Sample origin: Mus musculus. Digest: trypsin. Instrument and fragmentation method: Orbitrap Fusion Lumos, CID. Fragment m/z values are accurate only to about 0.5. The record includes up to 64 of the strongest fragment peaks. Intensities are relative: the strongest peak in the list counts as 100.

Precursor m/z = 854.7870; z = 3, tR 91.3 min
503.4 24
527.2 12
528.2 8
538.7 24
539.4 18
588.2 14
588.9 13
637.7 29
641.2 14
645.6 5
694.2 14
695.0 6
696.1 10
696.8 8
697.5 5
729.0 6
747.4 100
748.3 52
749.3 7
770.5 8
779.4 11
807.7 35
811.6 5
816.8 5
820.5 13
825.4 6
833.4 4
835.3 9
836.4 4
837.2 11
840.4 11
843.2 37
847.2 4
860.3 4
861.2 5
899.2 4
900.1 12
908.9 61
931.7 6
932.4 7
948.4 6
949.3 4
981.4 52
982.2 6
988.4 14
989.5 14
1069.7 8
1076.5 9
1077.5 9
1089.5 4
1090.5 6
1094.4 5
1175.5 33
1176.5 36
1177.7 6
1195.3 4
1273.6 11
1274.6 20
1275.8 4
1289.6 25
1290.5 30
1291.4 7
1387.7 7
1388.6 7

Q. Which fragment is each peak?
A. 747.4 -> y6 | 860.3 -> y7 | 988.4 -> y9 | 1089.5 -> y10 | 1176.5 -> y11 | 588.9 -> y11^2 | 1273.6 -> y12 | 637.7 -> y12^2 | 1387.7 -> y13 | 779.4 -> y15^2 | 835.3 -> b5 | 948.4 -> b6 | 1076.5 -> b8 | 1175.5 -> b9 | 1289.6 -> b10 | 908.9 -> b16^2 | 770.5 -> y15-18^2 | 503.4 -> y4 or b7^2 | 694.2 -> y13^2 or b11^2 | 807.7 -> y16^2 or b14-18^2 | 748.3 -> y6 isotope | 836.4 -> b5 isotope | 949.3 -> b6 isotope | 1388.6 -> y13 isotope

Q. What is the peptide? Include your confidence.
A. [+229.1629]-EESLM[+15.9949]LGAVNPSTGALPFQSLR
Confidence: 99%

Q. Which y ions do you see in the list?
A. y6, y7, y9, y10, y11, y12, y13 and y15.